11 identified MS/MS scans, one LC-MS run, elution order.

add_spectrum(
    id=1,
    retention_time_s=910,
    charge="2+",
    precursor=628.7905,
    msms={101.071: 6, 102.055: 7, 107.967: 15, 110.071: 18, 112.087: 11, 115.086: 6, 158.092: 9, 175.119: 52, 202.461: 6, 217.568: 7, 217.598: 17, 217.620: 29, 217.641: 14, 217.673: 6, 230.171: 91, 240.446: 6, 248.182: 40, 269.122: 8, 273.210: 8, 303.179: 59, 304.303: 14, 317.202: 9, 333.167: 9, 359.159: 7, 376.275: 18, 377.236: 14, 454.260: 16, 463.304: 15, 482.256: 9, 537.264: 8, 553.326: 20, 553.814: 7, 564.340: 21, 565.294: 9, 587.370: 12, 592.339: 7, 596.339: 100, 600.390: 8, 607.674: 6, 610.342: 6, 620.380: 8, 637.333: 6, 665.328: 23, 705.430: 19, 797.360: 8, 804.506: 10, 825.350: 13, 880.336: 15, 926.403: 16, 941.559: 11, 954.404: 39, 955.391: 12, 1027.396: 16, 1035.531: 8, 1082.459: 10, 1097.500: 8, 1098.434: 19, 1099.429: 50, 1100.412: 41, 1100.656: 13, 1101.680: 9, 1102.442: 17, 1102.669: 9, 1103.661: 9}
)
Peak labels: y1 +R = 175.119, y2 +Q = 303.179, y6 = 880.336, b1 +(tmt)-F = 377.236, b2 +C(cam) = 537.264, b3 +Q = 665.328, b4 +C(cam) = 825.350, b5 +E = 954.404, b6 +Q = 1082.459, y1-17 = 158.092, a3 = 637.333, a4 = 797.360, a5 = 926.403, imm. Q = 101.071, imm. E = 102.055, imm. R-17 = 112.087, whole tag = 230.171
Ranking:
#1 (tmt)-FC(cam)QC(cam)EQR (secure)
Likely also present: (tmt)-SHVIESK(tmt) [z=2] - y1 = 376.275, b2 = 454.260, y2 = 463.304, b3 = 553.326, y4 = 705.430, y5 = 804.506, y6 = 941.559

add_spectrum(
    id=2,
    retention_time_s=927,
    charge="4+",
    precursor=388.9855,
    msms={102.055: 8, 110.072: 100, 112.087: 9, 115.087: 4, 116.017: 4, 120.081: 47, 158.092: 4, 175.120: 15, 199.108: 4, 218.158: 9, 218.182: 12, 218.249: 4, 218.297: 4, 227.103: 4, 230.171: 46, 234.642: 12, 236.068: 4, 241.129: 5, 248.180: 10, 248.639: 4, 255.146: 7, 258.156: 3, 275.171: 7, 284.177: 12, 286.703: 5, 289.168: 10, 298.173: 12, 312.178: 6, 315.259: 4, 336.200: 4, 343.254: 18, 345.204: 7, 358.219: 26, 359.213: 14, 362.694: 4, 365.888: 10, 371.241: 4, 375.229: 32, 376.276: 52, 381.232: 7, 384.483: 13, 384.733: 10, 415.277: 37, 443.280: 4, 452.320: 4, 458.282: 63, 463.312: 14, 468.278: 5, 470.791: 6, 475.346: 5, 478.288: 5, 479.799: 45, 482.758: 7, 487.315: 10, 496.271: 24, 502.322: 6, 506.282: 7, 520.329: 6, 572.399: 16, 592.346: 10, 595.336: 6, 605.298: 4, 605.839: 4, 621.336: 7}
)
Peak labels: y1 +K(tmt) = 376.276, y2 +V = 475.346, y3 +P = 572.399, y3^2+ = 286.703, y5^2+ +TR = 415.277, y6^2+ +E = 479.799, y7^3+ +H = 365.888, y8^2+ +D = 605.839, b1 +(tmt)-I = 343.254, b2 +D = 458.282, b3 +H = 595.336, b3^2+ = 298.173, b4^2+ +E = 362.694, y6-18^2+ = 470.791, b3-18^2+ = 289.168, b6-17^2+ = 482.758, a1 = 315.259, p-18^4+ = 384.483, p-17^4+ = 384.733, int(TR) = 258.156, imm. E = 102.055, imm. H = 110.072, imm. R-17 = 112.087, whole tag = 230.171
Ranking:
#1 (tmt)-IDHETRPVK(tmt) (secure)

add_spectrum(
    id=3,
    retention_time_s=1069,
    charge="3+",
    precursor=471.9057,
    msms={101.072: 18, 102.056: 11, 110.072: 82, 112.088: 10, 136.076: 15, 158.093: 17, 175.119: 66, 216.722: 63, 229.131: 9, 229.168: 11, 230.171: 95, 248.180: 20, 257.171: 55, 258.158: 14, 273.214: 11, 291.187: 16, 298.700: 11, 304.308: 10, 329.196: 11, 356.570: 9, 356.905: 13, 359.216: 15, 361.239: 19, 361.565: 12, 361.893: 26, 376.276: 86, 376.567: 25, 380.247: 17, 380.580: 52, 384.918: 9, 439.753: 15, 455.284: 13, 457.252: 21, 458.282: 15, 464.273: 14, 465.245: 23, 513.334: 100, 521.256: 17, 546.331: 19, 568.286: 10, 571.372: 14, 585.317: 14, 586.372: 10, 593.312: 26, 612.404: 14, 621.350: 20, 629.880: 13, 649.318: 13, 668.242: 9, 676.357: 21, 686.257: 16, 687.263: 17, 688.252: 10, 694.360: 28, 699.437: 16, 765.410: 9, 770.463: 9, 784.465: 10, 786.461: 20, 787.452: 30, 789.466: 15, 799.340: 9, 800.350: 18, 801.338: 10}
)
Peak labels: y1 +R = 175.119, y4 +QAM(ox) = 521.256, y5 +Q = 649.318, b2 +(tmt)-FS = 464.273, b3 +E = 593.312, b4 +T = 694.360, b5 +A = 765.410, y1-17 = 158.093, y2-64 = 258.158, y3-64 = 329.196, y4-64 = 457.252, y5-64 = 585.317, b4-18 = 676.357, imm. Q = 101.072, imm. E = 102.056, imm. R-17 = 112.088, whole tag = 230.171
Ranking:
#1 (tmt)-FSETAQQAM(ox)R (probable)

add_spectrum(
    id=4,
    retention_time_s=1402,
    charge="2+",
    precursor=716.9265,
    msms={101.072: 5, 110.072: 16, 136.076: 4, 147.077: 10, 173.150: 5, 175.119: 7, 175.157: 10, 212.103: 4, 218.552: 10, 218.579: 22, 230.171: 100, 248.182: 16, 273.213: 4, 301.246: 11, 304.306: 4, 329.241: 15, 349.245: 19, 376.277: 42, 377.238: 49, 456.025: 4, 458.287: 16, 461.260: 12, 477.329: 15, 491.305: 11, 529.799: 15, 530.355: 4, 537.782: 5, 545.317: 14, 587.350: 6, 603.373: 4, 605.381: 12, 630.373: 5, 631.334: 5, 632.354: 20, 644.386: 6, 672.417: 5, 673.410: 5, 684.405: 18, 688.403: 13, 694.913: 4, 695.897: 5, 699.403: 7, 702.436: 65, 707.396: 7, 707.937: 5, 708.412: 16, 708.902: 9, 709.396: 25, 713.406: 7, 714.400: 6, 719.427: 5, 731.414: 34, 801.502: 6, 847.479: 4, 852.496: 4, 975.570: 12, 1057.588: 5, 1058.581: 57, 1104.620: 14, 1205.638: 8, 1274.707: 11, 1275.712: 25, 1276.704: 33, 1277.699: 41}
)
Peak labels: y1 +K(tmt) = 376.277, y2 +T = 477.329, y3 +Q = 605.381, y4 +P = 702.436, y5 +V = 801.502, y7 +SS = 975.570, y8 +E = 1104.620, b1 +(tmt)-V = 329.241, b2 +E = 458.287, b3 +S = 545.317, b4 +S = 632.354, b5 +V = 731.414, b8 +PQT = 1057.588, b5-18 = 713.406, a1 = 301.246, p-18^2+ = 707.937, p-17^2+ = 708.412, imm. Q = 101.072, whole tag = 230.171
Ranking:
#1 (tmt)-VESSVPQTK(tmt) (secure)

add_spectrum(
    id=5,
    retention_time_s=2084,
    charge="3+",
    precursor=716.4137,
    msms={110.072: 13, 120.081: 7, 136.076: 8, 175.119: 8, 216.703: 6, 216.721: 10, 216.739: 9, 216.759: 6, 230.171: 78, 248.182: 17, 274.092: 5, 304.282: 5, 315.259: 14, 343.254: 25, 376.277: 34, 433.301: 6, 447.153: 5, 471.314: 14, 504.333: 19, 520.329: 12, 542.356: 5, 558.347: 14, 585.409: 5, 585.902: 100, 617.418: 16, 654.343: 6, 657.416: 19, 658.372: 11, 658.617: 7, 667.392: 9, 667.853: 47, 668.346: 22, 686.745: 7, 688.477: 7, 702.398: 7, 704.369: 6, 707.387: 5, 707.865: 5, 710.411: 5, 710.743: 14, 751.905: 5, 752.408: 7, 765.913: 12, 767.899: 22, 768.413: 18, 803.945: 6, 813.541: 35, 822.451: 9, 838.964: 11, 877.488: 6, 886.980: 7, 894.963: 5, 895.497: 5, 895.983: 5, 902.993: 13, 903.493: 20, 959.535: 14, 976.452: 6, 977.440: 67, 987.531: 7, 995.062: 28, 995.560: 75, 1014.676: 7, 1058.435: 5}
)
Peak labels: y1 +K(tmt) = 376.277, y2 +Q = 504.333, y3 +L = 617.418, y5 +PV = 813.541, y6^2+ +K(tmt) = 585.902, y10^2+ = 838.964, y11^2+ +Q = 902.993, b1 +(tmt)-L = 343.254, b2 +Q = 471.314, b3 +A = 542.356, b6 +C(cam)C(cam)D = 977.440, b7^2+ +K(tmt) = 667.853, b9^2+ +PV = 765.913, b10^2+ +L = 822.451, b8-17^2+ = 707.865, a1 = 315.259, p-18^3+ = 710.411, p-17^3+ = 710.743, whole tag = 230.171, y11^2+ iso1 = 903.493
Ranking:
#1 (tmt)-LQAC(cam)C(cam)DK(tmt)PVLQK(tmt) (secure)

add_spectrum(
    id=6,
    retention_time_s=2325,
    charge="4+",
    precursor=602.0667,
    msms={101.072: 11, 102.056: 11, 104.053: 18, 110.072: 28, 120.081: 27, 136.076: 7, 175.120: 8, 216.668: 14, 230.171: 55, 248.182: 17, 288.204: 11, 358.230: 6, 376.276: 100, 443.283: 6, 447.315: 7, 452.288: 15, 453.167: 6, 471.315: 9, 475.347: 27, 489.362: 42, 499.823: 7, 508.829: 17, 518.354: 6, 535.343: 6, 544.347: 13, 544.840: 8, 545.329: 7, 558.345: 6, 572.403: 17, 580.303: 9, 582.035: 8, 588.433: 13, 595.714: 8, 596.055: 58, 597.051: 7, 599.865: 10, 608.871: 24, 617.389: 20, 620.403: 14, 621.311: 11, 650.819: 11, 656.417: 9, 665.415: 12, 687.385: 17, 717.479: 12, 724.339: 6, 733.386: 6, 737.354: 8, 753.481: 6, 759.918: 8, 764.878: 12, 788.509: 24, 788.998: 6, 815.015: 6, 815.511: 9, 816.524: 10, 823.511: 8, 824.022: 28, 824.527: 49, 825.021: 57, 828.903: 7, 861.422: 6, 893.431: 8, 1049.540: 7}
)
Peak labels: y1 +K(tmt) = 376.276, y2 +L = 489.362, y3 +M = 620.403, b3 +(tmt)-YNN = 621.311, b7 = 1049.540, b9^2+ +HN = 650.819, b11^2+ +ID = 764.878, b12^2+ +Q = 828.903, b13^2+ +E = 893.431, imm. Q = 101.072, imm. E = 102.056, imm. M = 104.053, imm. H = 110.072, imm. Y = 136.076, whole tag = 230.171
Ranking:
#1 (tmt)-YNNPAM(ox)LHNIDQEMLK(tmt) (secure)

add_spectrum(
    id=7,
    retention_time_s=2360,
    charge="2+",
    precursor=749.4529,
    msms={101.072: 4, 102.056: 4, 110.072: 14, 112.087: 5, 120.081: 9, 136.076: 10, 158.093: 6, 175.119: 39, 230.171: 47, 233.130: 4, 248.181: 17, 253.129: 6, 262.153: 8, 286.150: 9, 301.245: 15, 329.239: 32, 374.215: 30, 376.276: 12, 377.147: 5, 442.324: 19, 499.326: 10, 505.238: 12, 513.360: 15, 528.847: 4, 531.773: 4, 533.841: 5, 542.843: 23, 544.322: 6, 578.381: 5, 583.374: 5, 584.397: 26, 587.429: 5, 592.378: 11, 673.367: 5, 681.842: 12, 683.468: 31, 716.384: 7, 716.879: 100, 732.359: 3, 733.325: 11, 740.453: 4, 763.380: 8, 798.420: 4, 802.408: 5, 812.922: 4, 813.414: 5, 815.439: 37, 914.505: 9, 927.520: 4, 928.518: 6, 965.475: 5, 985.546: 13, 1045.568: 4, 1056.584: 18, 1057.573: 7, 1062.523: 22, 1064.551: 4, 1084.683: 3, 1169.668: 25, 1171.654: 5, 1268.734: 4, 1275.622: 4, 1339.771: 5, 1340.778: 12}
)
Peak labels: y1 +R = 175.119, y8 = 815.439, y9 +V = 914.505, y10 +A = 985.546, y11 +A = 1056.584, y12 +L = 1169.668, b1 +(tmt)-V = 329.239, b2 +L = 442.324, b3 +A = 513.360, b4 +A = 584.397, b5 +V = 683.468, y1-17 = 158.093, y2-17 = 286.150, y8-17 = 798.420, a1 = 301.245, p-18^2+ = 740.453, imm. Q = 101.072, imm. R-17 = 112.087, whole tag = 230.171
Ranking:
#1 (tmt)-VLAAVPSAGSLQR (secure)

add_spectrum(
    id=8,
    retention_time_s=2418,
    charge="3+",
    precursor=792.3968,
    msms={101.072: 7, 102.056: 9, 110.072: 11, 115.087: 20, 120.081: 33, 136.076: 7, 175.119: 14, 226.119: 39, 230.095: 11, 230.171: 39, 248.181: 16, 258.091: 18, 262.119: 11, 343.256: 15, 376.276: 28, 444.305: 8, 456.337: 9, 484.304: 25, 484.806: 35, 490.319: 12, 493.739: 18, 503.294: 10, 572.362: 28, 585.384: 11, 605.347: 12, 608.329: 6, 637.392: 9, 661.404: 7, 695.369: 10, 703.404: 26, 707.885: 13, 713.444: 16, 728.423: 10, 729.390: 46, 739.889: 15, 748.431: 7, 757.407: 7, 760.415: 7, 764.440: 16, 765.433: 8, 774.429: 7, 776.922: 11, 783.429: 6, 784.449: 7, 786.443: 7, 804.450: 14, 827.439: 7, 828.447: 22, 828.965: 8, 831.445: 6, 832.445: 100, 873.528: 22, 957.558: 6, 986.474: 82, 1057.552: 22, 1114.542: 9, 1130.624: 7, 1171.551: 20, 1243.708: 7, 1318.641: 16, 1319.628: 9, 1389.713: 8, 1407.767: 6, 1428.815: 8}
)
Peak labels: y1 +R = 175.119, y4 +TVQ = 503.294, y6 +PE = 729.390, y8 +PC(cam) = 986.474, y8^2+ = 493.739, y10 +GA = 1114.542, y11 +G = 1171.551, b2 +(tmt)-TI = 444.305, b3 +Q = 572.362, b4 +M = 703.404, b5 +E = 832.445, b7 +PQ = 1057.552, b11 = 1389.713, a5 = 804.450, int(PQ) = 226.119, int(PC(cam)-28) = 230.095, int(PC(cam)) = 258.091, int(FGG) = 262.119, imm. Q = 101.072, imm. E = 102.056, imm. F = 120.081, whole tag = 230.171
Ranking:
#1 (tmt)-TIQMEPQFGGAPC(cam)PETVQR (secure)

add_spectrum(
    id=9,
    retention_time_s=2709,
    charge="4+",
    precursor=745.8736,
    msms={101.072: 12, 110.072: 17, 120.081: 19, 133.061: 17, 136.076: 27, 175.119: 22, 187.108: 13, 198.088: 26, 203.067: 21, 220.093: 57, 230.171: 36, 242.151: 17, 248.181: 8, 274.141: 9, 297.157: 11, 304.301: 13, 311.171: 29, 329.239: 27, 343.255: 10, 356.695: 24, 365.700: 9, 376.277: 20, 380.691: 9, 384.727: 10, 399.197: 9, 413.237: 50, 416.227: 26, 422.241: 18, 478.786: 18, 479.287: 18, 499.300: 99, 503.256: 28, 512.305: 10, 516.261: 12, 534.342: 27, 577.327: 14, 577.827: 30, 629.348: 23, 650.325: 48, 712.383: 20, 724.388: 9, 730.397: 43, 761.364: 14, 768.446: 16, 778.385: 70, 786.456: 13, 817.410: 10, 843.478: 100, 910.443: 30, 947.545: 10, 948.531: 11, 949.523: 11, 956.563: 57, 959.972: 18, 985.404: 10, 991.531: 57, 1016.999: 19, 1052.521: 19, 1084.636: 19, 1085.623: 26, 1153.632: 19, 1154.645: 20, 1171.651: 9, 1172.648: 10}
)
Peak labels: y1 +R = 175.119, y4 +PGS = 416.227, y5 +S = 503.256, y6 +F = 650.325, y7 +Q = 778.385, y21^3+ = 761.364, b1 +(tmt)-V = 329.239, b6 = 786.456, b7 +Y = 949.523, b13^2+ = 817.410, b15^2+ +GE = 910.443, b16^2+ +V = 959.972, b17^2+ +N = 1016.999, b18^2+ +A = 1052.521, y4-17 = 399.197, y7-18^2+ = 380.691, b6-18 = 768.446, int(TTA) = 274.141, imm. Q = 101.072, imm. H = 110.072, imm. F = 120.081, imm. Y = 136.076, whole tag = 230.171
Ranking:
#1 (tmt)-VPTTASYVFDAHDGEVNAVQFSPGSR (secure)

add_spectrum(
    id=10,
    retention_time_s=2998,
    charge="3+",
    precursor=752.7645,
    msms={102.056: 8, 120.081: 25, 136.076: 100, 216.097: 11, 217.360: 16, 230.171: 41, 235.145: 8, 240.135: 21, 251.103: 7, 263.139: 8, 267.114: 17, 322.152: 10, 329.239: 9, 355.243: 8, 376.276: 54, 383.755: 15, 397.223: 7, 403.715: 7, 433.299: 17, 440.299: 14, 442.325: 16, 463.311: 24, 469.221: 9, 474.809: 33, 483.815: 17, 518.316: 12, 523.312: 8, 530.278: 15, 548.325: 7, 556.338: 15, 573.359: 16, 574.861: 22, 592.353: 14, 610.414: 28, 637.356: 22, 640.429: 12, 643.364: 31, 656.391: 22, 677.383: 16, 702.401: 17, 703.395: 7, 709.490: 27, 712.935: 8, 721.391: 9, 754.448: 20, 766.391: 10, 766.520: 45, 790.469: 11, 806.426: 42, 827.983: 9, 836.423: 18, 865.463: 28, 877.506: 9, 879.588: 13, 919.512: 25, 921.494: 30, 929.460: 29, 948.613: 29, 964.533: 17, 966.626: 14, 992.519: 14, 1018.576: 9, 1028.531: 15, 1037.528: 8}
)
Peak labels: y1 +K(tmt) = 376.276, y2 +M(ox) = 523.312, y3 +N = 637.356, y4 +E = 766.391, y5 +Y = 929.460, y6 +V = 1028.531, y15^2+ = 964.533, b1 +(tmt)-V = 329.239, b2 +L = 442.325, b4 +PA = 610.414, b5 +V = 709.490, b7 +GI = 879.588, b8 +S = 966.626, y3-64 = 573.359, y4-64 = 702.401, y5-64 = 865.463, b8-18 = 948.613, imm. E = 102.056, imm. Y = 136.076, whole tag = 230.171
Ranking:
#1 (tmt)-VLPAVGISYVVYENM(ox)K(tmt) (secure)

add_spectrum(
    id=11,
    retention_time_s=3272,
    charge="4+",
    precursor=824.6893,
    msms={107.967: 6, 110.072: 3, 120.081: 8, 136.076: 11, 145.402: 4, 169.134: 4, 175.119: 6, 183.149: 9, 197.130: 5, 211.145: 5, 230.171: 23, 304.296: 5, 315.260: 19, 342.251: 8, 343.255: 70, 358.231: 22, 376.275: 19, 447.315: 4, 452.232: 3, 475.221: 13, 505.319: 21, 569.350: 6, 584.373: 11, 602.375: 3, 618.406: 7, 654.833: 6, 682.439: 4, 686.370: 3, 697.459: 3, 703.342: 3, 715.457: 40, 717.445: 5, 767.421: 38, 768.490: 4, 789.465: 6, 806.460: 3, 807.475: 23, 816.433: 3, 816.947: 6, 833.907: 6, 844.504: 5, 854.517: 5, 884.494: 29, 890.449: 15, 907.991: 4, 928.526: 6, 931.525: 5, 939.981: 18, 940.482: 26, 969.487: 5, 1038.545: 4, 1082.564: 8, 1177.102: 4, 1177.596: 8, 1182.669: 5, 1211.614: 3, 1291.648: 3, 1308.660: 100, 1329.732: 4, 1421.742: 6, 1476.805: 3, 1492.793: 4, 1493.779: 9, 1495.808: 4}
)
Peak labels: y1 +K(tmt) = 376.275, y2 +E = 505.319, y3 +L = 618.406, y4 +P = 715.457, y4^2+ = 358.231, y5 +E = 844.504, b12^2+ = 833.907, b13^2+ +L = 890.449, b14^2+ +V = 939.981, b18^2+ = 1177.102, y12-18^2+ = 806.460, int(PVYD) = 475.221, imm. H = 110.072, imm. F = 120.081, imm. Y = 136.076, whole tag = 230.171, b14^2+ iso1 = 940.482, b18^2+ iso1 = 1177.596
Ranking:
#1 (tmt)-EVGIEFM(ox)DLYSHLVPVYDVEPLEK(tmt) (probable)

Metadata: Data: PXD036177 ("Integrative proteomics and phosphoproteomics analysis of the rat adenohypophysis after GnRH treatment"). The sample was obtained from Rattus norvegicus. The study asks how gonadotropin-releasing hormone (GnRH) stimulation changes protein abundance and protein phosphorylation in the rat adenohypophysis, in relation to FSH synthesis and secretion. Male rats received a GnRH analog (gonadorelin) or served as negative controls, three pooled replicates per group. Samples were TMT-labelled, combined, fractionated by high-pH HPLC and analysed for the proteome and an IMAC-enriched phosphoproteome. Sample details: material: adenohypophysis; multiplexed conditions: negative control and GnRH (gonadorelin) treated. Proteins were digested with trypsin. Fragment spectra were generated by HCD and measured on Q Exactive HF.